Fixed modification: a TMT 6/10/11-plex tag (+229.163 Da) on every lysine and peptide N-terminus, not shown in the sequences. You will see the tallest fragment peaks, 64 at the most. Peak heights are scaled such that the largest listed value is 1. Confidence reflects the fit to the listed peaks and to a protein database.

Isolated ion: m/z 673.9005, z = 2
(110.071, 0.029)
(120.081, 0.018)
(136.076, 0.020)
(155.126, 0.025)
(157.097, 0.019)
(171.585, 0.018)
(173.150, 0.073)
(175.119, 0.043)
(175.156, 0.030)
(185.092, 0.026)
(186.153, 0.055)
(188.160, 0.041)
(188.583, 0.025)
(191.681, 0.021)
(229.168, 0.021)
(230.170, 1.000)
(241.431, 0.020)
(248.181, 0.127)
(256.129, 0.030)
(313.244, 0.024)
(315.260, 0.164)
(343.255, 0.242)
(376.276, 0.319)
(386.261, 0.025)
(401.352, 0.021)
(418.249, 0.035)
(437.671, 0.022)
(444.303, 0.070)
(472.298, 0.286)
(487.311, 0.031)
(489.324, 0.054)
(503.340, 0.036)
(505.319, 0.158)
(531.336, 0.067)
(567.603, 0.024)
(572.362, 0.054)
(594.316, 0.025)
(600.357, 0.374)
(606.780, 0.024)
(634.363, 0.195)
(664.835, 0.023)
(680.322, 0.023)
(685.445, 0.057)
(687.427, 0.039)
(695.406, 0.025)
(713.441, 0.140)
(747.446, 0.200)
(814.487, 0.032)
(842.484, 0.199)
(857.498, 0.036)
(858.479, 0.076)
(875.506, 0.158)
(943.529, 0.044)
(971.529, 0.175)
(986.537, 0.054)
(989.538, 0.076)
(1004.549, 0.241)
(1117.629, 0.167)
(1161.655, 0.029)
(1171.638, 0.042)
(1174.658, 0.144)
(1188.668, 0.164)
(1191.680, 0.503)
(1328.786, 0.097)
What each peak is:
230.17,cleaved tag
315.26,a1
343.26,b1
376.28,y1
444.30,a2
472.30,b2
487.31,y2-H2O
505.32,y2
572.36,a3
600.36,b3
634.36,y3
685.45,a4
713.44,b4
747.45,y4
814.49,a5
842.48,b5
857.50,y5-H2O
858.48,y5-NH3
875.51,y5
943.53,a6
971.53,b6
986.54,y6-H2O
1004.55,y6
Assignment: LEQLEEK - 0.99
PTMs: only the fixed ones; Molecular formula: C54[13C]8H105N11[15N]2O19; Precursor error: +0.4 ppm; Matched intensity: 65%; Order taken from the database: none

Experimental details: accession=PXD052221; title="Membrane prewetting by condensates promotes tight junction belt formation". The sample originates from Canis lupus familiaris. Recorded for this sample: strain: MDCK-II. Digestion of the proteins employed trypsin. MS used: Orbitrap Fusion Lumos.